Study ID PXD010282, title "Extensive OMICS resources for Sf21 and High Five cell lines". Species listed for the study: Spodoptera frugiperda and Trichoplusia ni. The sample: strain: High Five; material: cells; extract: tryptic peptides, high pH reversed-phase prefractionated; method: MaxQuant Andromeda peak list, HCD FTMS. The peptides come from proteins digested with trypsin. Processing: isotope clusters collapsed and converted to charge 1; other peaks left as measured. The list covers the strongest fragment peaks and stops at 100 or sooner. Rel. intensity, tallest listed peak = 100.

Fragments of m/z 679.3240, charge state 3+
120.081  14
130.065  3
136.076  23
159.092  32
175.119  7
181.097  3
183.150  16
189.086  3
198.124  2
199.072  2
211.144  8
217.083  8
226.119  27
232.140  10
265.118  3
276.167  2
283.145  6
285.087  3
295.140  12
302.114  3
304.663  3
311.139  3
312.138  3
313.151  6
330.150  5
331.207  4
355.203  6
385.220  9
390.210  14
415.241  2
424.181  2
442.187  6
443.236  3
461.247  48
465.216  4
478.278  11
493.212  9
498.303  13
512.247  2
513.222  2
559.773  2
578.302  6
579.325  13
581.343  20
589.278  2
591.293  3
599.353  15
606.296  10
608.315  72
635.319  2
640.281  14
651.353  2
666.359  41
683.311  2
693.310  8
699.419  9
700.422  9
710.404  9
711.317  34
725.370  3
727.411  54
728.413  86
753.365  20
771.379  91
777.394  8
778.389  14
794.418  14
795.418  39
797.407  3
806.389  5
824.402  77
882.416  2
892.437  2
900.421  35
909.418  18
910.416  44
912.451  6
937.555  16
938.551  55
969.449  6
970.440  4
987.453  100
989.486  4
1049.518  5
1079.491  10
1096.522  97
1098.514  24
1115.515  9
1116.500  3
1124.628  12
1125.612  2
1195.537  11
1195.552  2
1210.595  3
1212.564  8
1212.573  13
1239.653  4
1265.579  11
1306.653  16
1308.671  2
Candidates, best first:
1. IPTMYFAPQSEYFANTR, confident
Mods: none; Molecular formula: C94H134N22O27S; Monoisotopic mass: 2034.9509 Da; Error: -0.4 ppm; Share of listed intensity explained: 45%; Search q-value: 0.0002; Source protein: Sister chromatid cohesion protein PDS5 homolog B-B isoform X1 (LOC113494169, A0A7E5VIK8); Position in protein: 1107-1123; Protein's organism: Trichoplusia ni; Order not fixed by the main ion series: I1-P2, T3-M4
Peak assignments: y1 = 175.119, y2 = 276.167, y3 = 390.210, y4 = 461.247, y5 = 608.315, y5 2+ = 304.663, y6 = 771.379, y7 = 900.421, y8 = 987.453, y9 = 1115.515, y10 = 1212.564, b2 = 211.144, b4 = 443.236, b5 = 606.296, b6 = 753.365, b7 = 824.402, b9 = 1049.518, b11 = 1265.579, y5-NH3 = 591.293, y7-H2O = 882.416, y8-H2O = 969.449, y10-NH3 = 1195.537, b7-H2O = 806.389, a2 = 183.150, a4 = 415.241, a5 = 578.302, a6 = 725.370, int. PQS-H2O = 295.140, int. PTM-H2O = 312.138, int. PQS = 313.151, int. PTM = 330.150, int. PTMY = 493.212, int. PTMYF = 640.281, int. PTMYFA = 711.317, imm F = 120.081, imm Y = 136.076